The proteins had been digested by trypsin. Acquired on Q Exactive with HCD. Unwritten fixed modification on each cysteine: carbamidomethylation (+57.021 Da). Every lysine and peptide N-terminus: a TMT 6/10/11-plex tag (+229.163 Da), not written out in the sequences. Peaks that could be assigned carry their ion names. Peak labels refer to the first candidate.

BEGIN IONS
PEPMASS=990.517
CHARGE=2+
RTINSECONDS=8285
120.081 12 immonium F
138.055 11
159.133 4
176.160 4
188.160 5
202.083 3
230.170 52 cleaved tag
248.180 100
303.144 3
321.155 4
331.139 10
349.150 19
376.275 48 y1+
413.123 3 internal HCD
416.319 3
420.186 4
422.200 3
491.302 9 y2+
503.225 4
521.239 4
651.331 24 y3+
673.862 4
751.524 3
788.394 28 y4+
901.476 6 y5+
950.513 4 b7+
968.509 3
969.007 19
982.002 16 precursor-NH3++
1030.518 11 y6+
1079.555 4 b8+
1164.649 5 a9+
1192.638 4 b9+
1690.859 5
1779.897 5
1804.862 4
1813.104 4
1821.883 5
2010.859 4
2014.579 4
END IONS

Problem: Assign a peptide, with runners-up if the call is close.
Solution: GTFSQLSELHCDK
Probability correct: 99%
Next best: none found

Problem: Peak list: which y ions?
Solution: y1, y2, y3, y4, y5 and y6.

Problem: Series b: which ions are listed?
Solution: b7, b8 and b9.

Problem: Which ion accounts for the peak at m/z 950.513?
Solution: Assignment for m/z 950.513: b7+, i.e. the first 7 residues (GTFSQLS), charge 1+.

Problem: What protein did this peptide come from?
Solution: Hemoglobin subunit delta (HBD, P02042), residues 84 to 96.